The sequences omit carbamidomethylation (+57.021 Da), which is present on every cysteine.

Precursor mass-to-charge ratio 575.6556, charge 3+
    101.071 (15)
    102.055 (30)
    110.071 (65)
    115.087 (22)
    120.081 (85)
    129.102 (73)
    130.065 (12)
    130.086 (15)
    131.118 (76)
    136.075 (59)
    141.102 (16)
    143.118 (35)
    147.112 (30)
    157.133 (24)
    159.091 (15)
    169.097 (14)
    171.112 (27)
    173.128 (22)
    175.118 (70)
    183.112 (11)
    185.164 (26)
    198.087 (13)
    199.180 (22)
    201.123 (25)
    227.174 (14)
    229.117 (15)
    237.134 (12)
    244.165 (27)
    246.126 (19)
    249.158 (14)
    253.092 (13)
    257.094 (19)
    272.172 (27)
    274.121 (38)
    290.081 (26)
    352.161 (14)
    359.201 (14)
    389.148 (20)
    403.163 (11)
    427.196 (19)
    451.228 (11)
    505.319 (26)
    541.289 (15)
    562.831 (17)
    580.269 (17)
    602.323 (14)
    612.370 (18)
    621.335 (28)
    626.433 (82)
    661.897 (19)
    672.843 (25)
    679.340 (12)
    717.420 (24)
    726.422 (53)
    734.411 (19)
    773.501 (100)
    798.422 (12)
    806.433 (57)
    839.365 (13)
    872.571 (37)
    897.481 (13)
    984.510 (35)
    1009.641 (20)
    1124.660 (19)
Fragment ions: 773.50 is y6+, 120.08 is immonium F, 626.43 is y5+, 175.12 is y1+, 110.07 is immonium H, 806.43 is y13++, 726.42 is y12++, 274.12 is b2+, 872.57 is y7+, 102.06 is immonium E, 505.32 is y8++, 290.08 is internal-CE, 201.12 is internal-EV-CO, 717.42 is y12-H2O++, 199.18 is internal-LL-CO, 389.15 is internal-CEV, 661.90 is y11++, 427.20 is b7++, 1124.66 is y9+, 246.13 is a2+, 612.37 is y10++, 562.83 is y9++, 229.12 is internal-EV, 227.17 is internal-LL, 352.16 is internal-VDH, 253.09 is internal-DH, 237.13 is internal-HV, 403.16 is b3+, 451.23 is internal-VVDH
Top candidate: LCEVVDHVFPLLKR
Reliability: almost certain, 99%
Other candidates: none
Formula: C79H129N21O20S
Neutral mass: 1723.945 Da

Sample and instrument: Origin (species): Homo sapiens. Sample conditions: material: ejaculated spermatozoa. The digestion used trypsin. MS/MS fragmentation: HCD.